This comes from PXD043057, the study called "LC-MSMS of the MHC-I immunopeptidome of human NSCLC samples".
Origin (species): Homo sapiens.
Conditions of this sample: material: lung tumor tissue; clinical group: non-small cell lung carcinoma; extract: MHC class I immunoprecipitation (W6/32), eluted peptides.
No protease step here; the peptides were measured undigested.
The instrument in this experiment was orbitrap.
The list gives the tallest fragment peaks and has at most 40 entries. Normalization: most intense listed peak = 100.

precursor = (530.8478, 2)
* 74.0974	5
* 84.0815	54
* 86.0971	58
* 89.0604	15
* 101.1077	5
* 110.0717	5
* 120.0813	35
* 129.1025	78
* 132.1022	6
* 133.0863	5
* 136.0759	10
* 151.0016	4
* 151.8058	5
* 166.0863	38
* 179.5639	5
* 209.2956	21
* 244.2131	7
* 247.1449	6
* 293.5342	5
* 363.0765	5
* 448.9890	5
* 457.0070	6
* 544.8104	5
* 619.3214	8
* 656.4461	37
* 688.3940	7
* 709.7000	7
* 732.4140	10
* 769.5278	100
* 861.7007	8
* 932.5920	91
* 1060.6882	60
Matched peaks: K-NH3 immonium (84.0815) | L/I immonium (86.0971) | a(1) (101.1077) | y(1) (132.1022) | Y immonium (136.0759) | y(6) (656.4461) | y(7) (769.5278) | y(8) (932.5920) | parent (1060.6882)
Hits:
#1 KYLALRIAL (99%)
PTMs: none
Molecular formula: C51H89N13O11
Calculated mass: 1059.6805 Da
Error: +0.6 ppm
Backbone bonds with an ion: 4 of 8
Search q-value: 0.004
Protein: E3 ubiquitin-protein ligase RING1 (RING1, Q06587)
Residues: 297-305
Species: Homo sapiens
Stretches of unproven order: A4-A8